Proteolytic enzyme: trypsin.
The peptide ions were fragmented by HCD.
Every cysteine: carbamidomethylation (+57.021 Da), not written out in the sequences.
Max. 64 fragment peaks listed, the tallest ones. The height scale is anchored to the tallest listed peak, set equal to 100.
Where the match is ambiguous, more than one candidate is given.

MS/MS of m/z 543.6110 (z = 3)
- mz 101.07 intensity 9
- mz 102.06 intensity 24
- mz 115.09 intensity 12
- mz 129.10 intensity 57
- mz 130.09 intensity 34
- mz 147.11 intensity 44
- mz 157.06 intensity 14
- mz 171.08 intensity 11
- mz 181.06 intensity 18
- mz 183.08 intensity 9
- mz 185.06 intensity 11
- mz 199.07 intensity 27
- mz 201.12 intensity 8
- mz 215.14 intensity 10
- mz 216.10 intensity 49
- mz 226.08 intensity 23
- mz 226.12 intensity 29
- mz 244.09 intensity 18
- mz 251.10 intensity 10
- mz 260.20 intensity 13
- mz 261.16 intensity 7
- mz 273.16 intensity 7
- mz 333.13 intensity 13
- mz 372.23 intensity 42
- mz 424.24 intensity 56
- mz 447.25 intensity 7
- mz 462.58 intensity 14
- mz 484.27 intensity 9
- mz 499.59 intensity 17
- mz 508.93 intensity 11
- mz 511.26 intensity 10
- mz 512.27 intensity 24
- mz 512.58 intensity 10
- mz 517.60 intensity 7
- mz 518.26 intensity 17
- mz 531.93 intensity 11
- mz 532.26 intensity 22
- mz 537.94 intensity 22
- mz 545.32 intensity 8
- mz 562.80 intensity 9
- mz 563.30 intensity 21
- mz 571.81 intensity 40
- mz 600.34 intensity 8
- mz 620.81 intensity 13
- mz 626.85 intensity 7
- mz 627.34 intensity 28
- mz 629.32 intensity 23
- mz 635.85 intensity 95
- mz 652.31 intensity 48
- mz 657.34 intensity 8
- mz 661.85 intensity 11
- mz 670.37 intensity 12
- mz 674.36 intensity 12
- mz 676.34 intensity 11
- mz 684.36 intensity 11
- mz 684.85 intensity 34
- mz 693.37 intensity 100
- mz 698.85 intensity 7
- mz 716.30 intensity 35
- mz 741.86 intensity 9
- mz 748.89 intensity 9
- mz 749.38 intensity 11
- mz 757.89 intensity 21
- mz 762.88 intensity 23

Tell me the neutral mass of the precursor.
Result 1627.811 Da; calc: (m/z − 1.00728) × 3.

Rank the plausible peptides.
NEN[Deamidated]ARQQLERQNK
Reliability: confident, 98%

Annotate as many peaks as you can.
- 101.07: imm. Q
- 102.06: imm. E
- 129.10: y1-H2O
- 130.09: y1-NH3
- 147.11: y1
- 216.10: a2
- 226.08: b2-H2O
- 244.09: b2
- 261.16: y2
- 273.16: y4^2
- 424.24: y10^3
- 462.58: y11^3
- 537.94: parent-NH3^3
- 545.32: y4
- 600.34: y9^2
- 620.81: b10^2
- 626.85: y10-H2O^2
- 627.34: y10-NH3^2
- 635.85: y10^2
- 657.34: y5-NH3
- 674.36: y5
- 684.36: y11-H2O^2
- 684.85: y11-NH3^2
- 693.37: y11^2
- 741.86: b12^2
- 748.89: y12-H2O^2
- 749.38: y12-NH3^2
- 757.89: y12^2